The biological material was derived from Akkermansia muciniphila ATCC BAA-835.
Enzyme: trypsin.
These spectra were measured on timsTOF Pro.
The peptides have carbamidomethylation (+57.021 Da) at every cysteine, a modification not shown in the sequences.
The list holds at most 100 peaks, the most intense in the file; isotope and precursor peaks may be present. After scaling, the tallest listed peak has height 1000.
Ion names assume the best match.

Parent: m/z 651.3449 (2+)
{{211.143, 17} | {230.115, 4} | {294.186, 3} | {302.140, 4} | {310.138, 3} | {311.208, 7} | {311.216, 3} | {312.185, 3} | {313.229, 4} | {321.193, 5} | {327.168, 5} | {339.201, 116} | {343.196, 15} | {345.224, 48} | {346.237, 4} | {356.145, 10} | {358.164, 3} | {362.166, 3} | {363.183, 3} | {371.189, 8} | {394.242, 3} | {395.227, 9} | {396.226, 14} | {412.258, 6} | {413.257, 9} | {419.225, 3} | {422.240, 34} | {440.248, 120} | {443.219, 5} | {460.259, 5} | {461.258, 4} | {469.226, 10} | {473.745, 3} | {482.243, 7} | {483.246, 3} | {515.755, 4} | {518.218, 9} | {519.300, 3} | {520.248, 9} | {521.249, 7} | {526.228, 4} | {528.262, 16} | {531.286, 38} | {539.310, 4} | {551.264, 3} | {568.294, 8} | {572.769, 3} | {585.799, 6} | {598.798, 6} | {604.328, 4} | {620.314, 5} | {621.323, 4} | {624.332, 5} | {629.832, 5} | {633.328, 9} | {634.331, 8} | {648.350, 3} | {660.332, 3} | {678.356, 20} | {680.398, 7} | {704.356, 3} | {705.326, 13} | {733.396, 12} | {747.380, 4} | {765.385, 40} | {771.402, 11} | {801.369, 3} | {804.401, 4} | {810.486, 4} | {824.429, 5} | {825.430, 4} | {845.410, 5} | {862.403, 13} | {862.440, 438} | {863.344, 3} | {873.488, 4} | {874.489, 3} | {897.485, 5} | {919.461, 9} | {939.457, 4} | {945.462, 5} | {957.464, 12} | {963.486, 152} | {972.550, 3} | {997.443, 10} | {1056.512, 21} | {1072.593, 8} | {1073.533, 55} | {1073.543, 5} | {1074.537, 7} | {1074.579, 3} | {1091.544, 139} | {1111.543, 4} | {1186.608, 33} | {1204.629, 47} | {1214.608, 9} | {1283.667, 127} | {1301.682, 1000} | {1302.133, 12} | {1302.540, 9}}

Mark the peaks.
345.224 y3, 531.286 y5, 678.356 y6, 765.385 y7, 862.440 y8, 963.486 y9, 482.243 y9^2, 1091.544 y10, 1204.629 y11, 211.143 b2, 339.201 b3, 440.248 b4, 624.332 b6, 771.402 b7, 957.464 b9, 443.219 y4-NH3, 747.380 y7-H2O, 845.410 y8-NH3, 1073.533 y10-H2O, 1186.608 y11-H2O, 321.193 b3-H2O, 422.240 b4-H2O, 824.429 b8-H2O, 939.457 b9-H2O, 311.208 a3, 1301.682 precursor, 230.115 int. QT, 343.196 int. LQT, 825.430 b8-H2O iso1, 1074.537 y10-H2O iso1

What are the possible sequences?
PLQTPSFADGLR, 99%

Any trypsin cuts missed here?
Missed cleavages: none.